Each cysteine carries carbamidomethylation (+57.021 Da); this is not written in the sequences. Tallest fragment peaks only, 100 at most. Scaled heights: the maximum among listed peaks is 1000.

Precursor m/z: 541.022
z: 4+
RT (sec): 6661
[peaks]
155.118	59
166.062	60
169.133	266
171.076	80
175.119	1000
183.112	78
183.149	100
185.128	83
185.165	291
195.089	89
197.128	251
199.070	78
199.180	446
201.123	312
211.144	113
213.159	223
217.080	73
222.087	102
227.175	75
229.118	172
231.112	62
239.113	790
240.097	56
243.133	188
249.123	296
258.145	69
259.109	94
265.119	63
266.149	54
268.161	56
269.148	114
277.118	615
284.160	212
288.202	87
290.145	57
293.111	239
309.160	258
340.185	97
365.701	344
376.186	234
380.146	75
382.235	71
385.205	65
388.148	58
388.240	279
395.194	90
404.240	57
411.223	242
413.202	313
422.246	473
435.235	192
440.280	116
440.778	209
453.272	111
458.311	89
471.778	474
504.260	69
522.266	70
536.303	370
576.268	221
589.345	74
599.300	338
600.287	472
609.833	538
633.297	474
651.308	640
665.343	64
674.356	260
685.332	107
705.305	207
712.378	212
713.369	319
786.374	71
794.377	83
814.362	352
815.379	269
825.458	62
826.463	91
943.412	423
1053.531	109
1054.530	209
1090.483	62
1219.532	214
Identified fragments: {"PV-CO internal": 169.133, "y1": 175.119, "VI-CO internal": 185.165, "PV internal": 197.128, "SE-H2O internal": 199.070, "II-CO internal": 199.180, "EV-CO internal": 201.123, "VI internal": 213.159, "SE internal": 217.080, "II internal": 227.175, "EV internal": 229.118, "b2": 239.113, "y4-H2O(2+)": 243.133, "EF-CO internal": 249.123, "EF-H2O internal": 259.109, "EY-CO internal": 265.119, "PVS-H2O internal": 266.149, "EF internal": 277.118, "PVS internal": 284.160, "EY internal": 293.111, "y6(2+)": 309.160, "y7(2+)": 365.701, "FEV internal": 376.186, "SEY internal": 380.146, "y3": 388.240, "PVSE internal": 413.202, "y8(2+)": 422.246, "b4": 435.235, "y9(2+)": 471.778, "y13(3+)": 504.260, "b5": 522.266, "y10(2+)": 536.303, "PVSEY internal": 576.268, "y6-H2O": 599.300, "y6-NH3": 600.287, "y11(2+)": 609.833, "b6-H2O": 633.297, "b6": 651.308, "y12-H2O(2+)": 665.343, "y12(2+)": 674.356, "PVSEYE internal": 705.305, "y7-H2O": 712.378, "y7-NH3": 713.369, "a7": 786.374, "b7": 814.362, "y8-H2O": 825.458, "y8-NH3": 826.463, "b8": 943.412, "b9": 1090.483, "b10": 1219.532}
Candidate sequences:
  THPVSEYEFEVIIGGDGRR 0.99
Theoretical neutral mass: 2160.0600 Da
Intensity explained: 81%
Backbone bonds with an ion: 13 of 18
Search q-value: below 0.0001
Protein match: [F-actin]-monooxygenase MICAL3 (Mical3, Q8CJ19)
Residues: 208-226
Taxon: Mus musculus
Precursor neutral mass: 2160.059 Da

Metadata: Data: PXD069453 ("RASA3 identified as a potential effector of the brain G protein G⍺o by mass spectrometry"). Organism(s): Mus musculus. Conditions of this sample: material: whole brain lysate immunoprecipitate; treatment: control IgG IP; extract: gel plug in-gel tryptic digest. Proteins were cut into peptides with trypsin. Acquired on Q Exactive Plus.